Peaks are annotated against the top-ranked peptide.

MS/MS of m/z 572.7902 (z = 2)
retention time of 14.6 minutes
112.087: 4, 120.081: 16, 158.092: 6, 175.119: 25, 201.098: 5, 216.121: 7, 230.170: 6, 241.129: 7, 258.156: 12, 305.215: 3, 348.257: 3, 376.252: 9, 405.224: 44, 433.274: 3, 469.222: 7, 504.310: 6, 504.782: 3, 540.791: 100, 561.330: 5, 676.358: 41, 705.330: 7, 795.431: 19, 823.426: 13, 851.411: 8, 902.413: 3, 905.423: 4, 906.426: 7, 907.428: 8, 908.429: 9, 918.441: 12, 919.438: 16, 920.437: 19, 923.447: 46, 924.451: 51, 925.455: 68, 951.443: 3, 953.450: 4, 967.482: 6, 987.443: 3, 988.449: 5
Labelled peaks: y1 = 175.12, y3 = 469.22, b1 = 376.25, b2 = 433.27, b3 = 504.31, b4 = 561.33, b5 = 676.36, b6 = 823.43, y1-NH3 = 158.09, y2-CH4SO = 258.16, y3-CH4SO = 405.22, y7-CH4SO = 705.33, a1 = 348.26, a6 = 795.43, precursor-CH4SO++ = 540.79, R-NH3 immonium = 112.09, F immonium = 120.08, intact tag = 305.22
Call: [TMTpro]-AGAGDFM[Oxidation]R 0.99
PTMs: a TMTpro tag on the N-terminus and oxidation on M7
Molecular formula: C42[13C]7H78N12[15N]2O15S
Theoretical neutral mass: 1143.5667 Da
Explained intensity: 52%
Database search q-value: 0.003
Order not fixed by the main ion series: none

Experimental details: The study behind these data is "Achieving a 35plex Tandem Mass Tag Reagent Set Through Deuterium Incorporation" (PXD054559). Species: Homo sapiens. Conditions of this sample: material: cells. Enzyme used for proteolysis: trypsin. For these spectra the fragmentation method was HCD.